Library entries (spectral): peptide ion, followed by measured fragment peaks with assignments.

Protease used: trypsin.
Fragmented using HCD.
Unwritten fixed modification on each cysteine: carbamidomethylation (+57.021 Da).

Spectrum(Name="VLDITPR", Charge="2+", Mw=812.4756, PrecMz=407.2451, mass=np.array([141.0656, 143.0804, 158.0923, 169.0607, 175.1187, 183.1118, 185.1646, 186.0872, 199.1796, 200.1385, 201.1231, 213.1594, 229.1175, 254.1490, 255.1445, 257.1594, 272.1713, 274.1868, 299.1698, 312.1656, 328.1851, 356.1880, 367.2328, 373.2191, 385.2187, 403.2288, 442.2768, 468.2930, 486.3021, 503.3278, 516.3130, 557.3007, 583.3177, 584.3106, 599.3702, 601.3293, 629.3975, 714.4126, 716.4074, 743.4399]), relInt=np.array([4, 1, 4, 6, 9, 2, 45, 16, 2, 4, 5, 9, 5, 8, 15, 2, 9, 13, 2, 2, 5, 3, 3, 11, 2, 16, 6, 4, 34, 2, 25, 5, 2, 2, 2, 100, 14, 26, 3, 2]), ann=["", "", "y1-NH3+", "", "y1+", "", "a2+", "", "", "", "internal LD-CO", "b2+", "internal LD", "", "y2-NH3+", "", "y2+", "", "", "", "b3+", "y3-NH3+", "", "y3+", "", "", "", "y4-H2O+", "y4+", "", "", "", "y5-H2O+", "", "", "y5+", "", "y6+", "", ""])
Assignment confidence: 99%

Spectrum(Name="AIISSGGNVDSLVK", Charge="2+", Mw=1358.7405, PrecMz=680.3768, mass=np.array([143.1094, 146.5907, 147.1127, 155.1177, 157.1333, 163.3232, 185.1284, 185.1417, 197.1275, 201.1224, 203.1205, 224.4695, 235.1434, 242.1523, 253.0947, 284.1248, 295.1034, 311.1508, 353.1855, 390.8994, 395.2036, 399.1509, 421.1874, 421.4179, 446.2997, 557.1803, 561.3273, 621.2975, 659.3185, 736.3267, 791.2810, 844.3961, 858.4646, 888.4768, 975.5188, 1062.5385, 1096.5533, 1164.5153, 1175.6287]), relInt=np.array([5, 3, 8, 23, 54, 4, 45, 5, 6, 25, 8, 5, 7, 7, 7, 12, 6, 8, 5, 5, 27, 23, 22, 6, 8, 6, 10, 100, 8, 24, 27, 11, 7, 11, 26, 55, 9, 9, 12]), ann=["", "", "y1+", "", "a2+", "", "b2+", "", "", "", "", "", "", "", "", "", "", "", "", "", "", "", "", "", "y4+", "", "y5+", "", "", "", "", "", "", "y9+", "y10+", "y11+", "b12-H2O+", "", "y12+"])
Assignment confidence: 99%

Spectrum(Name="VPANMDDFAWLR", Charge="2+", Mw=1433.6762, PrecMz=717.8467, mass=np.array([145.0970, 147.1123, 169.0974, 169.1334, 173.0920, 175.1194, 197.1281, 201.1227, 229.1183, 235.1076, 244.0925, 261.1566, 263.1026, 283.1406, 362.1694, 389.2142, 435.1876, 460.2482, 461.2397, 534.2572, 575.2786, 576.2617, 668.3070, 674.3442, 675.3305, 692.3891, 728.3302, 787.4316, 788.4214, 807.4070, 900.5051, 901.5050, 922.4410, 1000.5690, 1053.4817, 1115.5997, 1167.5234, 1168.5295, 1238.5651, 1262.6785]), relInt=np.array([66, 27, 42, 37, 100, 39, 48, 38, 43, 36, 28, 32, 56, 37, 40, 25, 56, 40, 42, 27, 42, 47, 65, 38, 61, 44, 27, 53, 94, 50, 57, 95, 74, 27, 37, 43, 61, 68, 98, 24]), ann=["", "", "", "a2+", "", "y1+", "b2+", "", "", "", "", "", "", "internal PAN", "", "", "", "", "", "", "", "", "y11++", "", "", "y5+", "", "", "", "y6+", "", "", "y7+", "", "y8+", "", "y9+", "y9+ iso1", "y10+", ""])
Assignment confidence: 99%